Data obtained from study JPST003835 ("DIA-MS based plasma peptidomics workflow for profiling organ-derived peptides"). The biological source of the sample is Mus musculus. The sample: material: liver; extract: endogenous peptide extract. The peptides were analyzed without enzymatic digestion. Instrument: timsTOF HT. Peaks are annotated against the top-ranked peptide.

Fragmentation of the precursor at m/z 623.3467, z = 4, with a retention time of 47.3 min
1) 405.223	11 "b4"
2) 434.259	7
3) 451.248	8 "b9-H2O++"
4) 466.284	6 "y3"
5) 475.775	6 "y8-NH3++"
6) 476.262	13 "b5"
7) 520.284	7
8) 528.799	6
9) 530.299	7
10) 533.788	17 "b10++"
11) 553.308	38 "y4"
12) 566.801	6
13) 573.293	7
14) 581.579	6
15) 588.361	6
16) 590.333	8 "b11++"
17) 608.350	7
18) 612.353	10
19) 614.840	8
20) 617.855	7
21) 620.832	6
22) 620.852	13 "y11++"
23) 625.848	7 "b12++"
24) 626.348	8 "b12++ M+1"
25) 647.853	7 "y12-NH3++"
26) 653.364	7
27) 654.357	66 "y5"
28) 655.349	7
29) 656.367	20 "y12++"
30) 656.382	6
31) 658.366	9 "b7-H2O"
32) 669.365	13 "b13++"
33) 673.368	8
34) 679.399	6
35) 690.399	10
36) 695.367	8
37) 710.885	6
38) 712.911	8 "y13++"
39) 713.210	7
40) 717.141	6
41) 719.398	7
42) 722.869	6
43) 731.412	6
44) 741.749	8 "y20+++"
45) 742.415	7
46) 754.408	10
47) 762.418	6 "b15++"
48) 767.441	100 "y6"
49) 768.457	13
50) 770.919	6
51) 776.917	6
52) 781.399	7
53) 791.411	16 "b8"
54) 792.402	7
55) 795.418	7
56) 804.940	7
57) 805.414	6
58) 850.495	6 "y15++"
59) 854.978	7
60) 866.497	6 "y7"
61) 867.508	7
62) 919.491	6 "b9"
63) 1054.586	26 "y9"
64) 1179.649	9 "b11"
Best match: PAVHASLDKFLASVSTVLTSKYR
P(correct): 0.50
Close rivals: PAVHASLDKFIASVSTVLTSKYR (0.50)